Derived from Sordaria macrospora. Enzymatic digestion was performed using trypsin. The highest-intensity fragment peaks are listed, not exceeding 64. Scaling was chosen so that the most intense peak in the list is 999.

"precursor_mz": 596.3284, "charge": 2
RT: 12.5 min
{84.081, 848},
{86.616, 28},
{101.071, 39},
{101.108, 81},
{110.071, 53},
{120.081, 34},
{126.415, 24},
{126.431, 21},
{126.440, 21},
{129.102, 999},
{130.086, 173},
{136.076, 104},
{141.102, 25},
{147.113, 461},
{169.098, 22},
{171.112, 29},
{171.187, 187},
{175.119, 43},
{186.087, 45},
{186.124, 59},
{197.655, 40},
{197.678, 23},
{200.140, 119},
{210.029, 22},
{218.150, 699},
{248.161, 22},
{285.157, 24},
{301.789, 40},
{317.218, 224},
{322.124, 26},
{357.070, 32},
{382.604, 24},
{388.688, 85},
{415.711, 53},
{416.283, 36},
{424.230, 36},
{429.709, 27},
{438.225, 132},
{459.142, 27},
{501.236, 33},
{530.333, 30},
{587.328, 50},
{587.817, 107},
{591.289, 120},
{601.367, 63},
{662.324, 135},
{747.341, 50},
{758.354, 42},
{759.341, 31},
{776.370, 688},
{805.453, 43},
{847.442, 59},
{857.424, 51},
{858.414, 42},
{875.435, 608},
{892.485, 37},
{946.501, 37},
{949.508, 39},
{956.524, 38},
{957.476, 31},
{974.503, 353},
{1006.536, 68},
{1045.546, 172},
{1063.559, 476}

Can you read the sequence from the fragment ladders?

For precursor m/z 596.3284 and charge 2+: neutral mass 1190.642 Da.

y ladder as read from the C-terminus, with water plus a proton (19.018) as the base:
y1 147.113: +128.095 = K
y2 218.150: +71.037 = A
y3 317.218: +99.068 = V
y4 416.283: +99.065 = V
y5 530.333: +114.050 = N
y6 601.367: +71.034 = A
y8 805.453: +204.086 = a gap consistent with F + G
y9 892.485: +87.032 = S
y10 949.508: +57.023 = G
y11 1006.536: +57.028 = G
y12 1063.559: +57.023 = G
Delta (MH+ - last y): 128.09 = K

Take a proton (1.007) as the start and read the b series from the N-terminus:
b2 186.124: +185.117 = a gap consistent with G + K
b 591.289: +405.165 = an open gap
b 662.324: +71.035 = A
b 776.370: +114.046 = N
b 875.435: +99.065 = V
b 974.503: +99.068 = V
b 1045.546: +71.043 = A
How far from the last b ion to MH+ minus water? 128.09 = K

What the steps support is KGGGS[204.086 Da]ANVVAK; they leave the rest open.

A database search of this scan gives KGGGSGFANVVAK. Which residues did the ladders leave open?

204.086: GF, 204.090 by calculation
Total: 1190.641 Da calculated, 1190.642 Da from the precursor.

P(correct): 0.99
Labelled peaks: y1 147.113, y2 218.150, y3 317.218, y4 416.283, y5 530.333, y6 601.367, y8 805.453, y9 892.485, y10 949.508, y11 1006.536, y12 1063.559, b2 186.124, b7 591.289, b8 662.324, b9 776.370, b9++ 388.688, b10 875.435, b10++ 438.225, b11 974.503, b12 1045.546, y1-H2O 129.102, y1-NH3 130.086, y2-H2O 200.140, b2-NH3 169.098, b9-H2O 758.354, b9-NH3 759.341, b10-H2O 857.424, b10-NH3 858.414, b10-NH3++ 429.709, b11-NH3 957.476, a1 101.108, a10 847.442, parent-H2O++ 587.328, parent-NH3++ 587.817, internal VA 171.112, internal AN 186.087, internal ANV 285.157, immonium K-NH3 84.081, immonium F 120.081